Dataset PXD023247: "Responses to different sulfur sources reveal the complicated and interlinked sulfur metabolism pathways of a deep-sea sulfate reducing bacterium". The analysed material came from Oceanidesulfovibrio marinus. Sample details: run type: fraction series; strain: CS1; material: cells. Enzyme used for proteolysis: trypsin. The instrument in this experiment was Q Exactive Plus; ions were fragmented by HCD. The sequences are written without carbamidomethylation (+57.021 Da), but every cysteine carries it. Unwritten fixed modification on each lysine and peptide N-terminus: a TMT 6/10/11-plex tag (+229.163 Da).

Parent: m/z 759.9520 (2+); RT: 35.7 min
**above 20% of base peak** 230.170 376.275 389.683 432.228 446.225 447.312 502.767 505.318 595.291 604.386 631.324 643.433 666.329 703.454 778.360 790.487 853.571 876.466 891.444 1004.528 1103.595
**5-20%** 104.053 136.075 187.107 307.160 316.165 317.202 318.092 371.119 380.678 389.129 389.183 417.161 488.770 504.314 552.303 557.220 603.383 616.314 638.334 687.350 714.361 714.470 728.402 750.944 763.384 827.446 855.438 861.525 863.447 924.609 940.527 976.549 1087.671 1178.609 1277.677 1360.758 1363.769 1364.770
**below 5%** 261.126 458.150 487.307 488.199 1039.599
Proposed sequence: SDYAPIPVAK
Probability correct: 0.99
Elemental formula: C65[13C]8H117N13[15N]2O19
Mass error: +2.3 ppm
Share of listed intensity explained: 33%
Cleavages seen: 8 of 9
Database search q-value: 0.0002
Order taken from the database: P7-V8
Fragment annotation:
Imm-Y 136.075
cleaved tag 230.170
b1 317.202
y1 376.275
b2 432.228
y2 447.312
b3 595.291
a4 638.334
y4 643.433
b4 666.329
parent-H2O^2 750.944
b5 763.384
y6 853.571
b6 876.466
y7 924.609
y8 1087.671